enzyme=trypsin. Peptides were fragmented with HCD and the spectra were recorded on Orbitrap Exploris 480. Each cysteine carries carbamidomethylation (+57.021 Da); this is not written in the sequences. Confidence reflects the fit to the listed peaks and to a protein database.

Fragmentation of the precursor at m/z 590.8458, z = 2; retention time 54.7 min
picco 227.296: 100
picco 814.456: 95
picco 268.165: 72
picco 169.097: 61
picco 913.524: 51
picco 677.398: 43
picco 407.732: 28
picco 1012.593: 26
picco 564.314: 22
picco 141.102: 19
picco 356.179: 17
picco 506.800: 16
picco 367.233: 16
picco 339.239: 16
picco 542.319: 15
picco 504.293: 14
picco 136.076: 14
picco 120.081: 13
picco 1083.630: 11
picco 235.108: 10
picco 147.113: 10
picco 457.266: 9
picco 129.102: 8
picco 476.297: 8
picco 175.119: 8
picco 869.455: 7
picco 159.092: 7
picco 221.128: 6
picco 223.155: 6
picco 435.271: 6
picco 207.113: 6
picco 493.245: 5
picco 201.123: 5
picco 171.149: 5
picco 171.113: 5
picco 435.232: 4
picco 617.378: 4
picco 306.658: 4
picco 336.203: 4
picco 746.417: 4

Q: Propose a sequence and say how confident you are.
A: PAVVHIELFR (0.99)

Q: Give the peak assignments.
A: 120.081 (imm(F)), 141.102 (a2), 169.097 (b2), 171.113 (internal AV), 175.119 (y1), 268.165 (b3), 336.203 (internal VVH), 339.239 (a4), 367.233 (b4), 407.732 (y6++), 435.271 (y3), 457.266 (y7++), 476.297 (a5), 504.293 (b5), 506.800 (y8++), 542.319 (y9++), 564.314 (y4), 617.378 (b6), 677.398 (y5), 746.417 (b7), 814.456 (y6), 913.524 (y7), 1012.593 (y8), 1083.630 (y9)

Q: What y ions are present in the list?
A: y1, y3, y4, y5, y6, y7, y8 and y9.

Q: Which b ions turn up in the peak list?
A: b2, b3, b4, b5, b6 and b7.